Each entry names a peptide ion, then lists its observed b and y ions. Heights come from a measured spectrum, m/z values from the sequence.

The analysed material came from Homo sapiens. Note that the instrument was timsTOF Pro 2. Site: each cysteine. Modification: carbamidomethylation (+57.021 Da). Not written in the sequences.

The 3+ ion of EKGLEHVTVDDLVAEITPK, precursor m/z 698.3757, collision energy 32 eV
497.272, 100 "b9(2+)"; 554.785, 73 "b10(2+)"; 587.340, 41 "y5"; 658.377, 63 "y6"; 668.841, 52 "b12(2+)"; 718.375, 32 "b13(2+)"; 757.445, 39 "y7"; 870.529, 26 "y8";
974.007, 69 "b18(2+)"

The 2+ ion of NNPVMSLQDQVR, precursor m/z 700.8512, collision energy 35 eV
229.093, 100 "b2"; 402.246, 49 "y3"; 425.214, 53 "b4"; 517.273, 60 "y4"; 645.331, 91 "y5"; 758.416, 50 "y6"; 845.448, 43 "y7"; 976.488, 60 "y8";
1075.556, 38 "y9"; 1172.609, 22 "y10"

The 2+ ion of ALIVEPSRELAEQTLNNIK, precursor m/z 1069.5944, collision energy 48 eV
488.283, 100 "y4"; 526.324, 40 "b5"; 601.367, 33 "y5"; 702.414, 70 "y6"; 830.473, 17 "y7"

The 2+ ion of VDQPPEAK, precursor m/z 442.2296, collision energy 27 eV
343.161, 47 "b3"; 347.193, 70 "y3"; 444.245, 47 "y4"; 541.298, 61 "y5"; 669.357, 43 "y6"; 784.384, 100 "y7"

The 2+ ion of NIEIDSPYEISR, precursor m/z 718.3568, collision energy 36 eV
228.134, 29 "b2"; 262.151, 33 "y2"; 357.177, 100 "b3"; 375.235, 35 "y3"; 470.261, 25 "b4"; 504.278, 16 "y4"; 585.288, 27 "b5"; 667.341, 29 "y5";
672.320, 31 "b6"; 764.394, 53 "y6"; 851.426, 31 "y7"; 966.453, 65 "y8"; 1079.537, 59 "y9"; 1174.563, 17 "b10"; 1208.579, 43 "y10"

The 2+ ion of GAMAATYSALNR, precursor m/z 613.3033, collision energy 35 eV
260.106, 88 "b3"; 331.143, 45 "b4"; 473.283, 79 "y4"; 503.228, 43 "b6"; 560.315, 50 "y5"; 723.378, 80 "y6"; 753.324, 74 "b8"; 824.426, 100 "y7";
895.463, 79 "y8"; 966.500, 66 "y9"

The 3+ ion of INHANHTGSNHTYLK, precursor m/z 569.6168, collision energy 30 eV
344.170, 60 "b6(2+)"; 365.193, 61 "b3"; 524.308, 33 "y4"; 579.289, 100 "y10(2+)"; 642.795, 71 "b12(2+)"; 671.829, 50 "y12(2+)"; 687.332, 33 "b6"; 724.327, 54 "b13(2+)";
775.410, 20 "y6"; 919.463, 66 "y8"; 1020.511, 5 "y9"; 1046.476, 30 "b10"

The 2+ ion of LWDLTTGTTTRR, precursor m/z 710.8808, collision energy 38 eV
415.198, 47 "b3"; 528.282, 44 "b4"; 629.329, 68 "b5"; 792.432, 100 "y7"; 893.480, 46 "y8"; 1121.591, 39 "y10"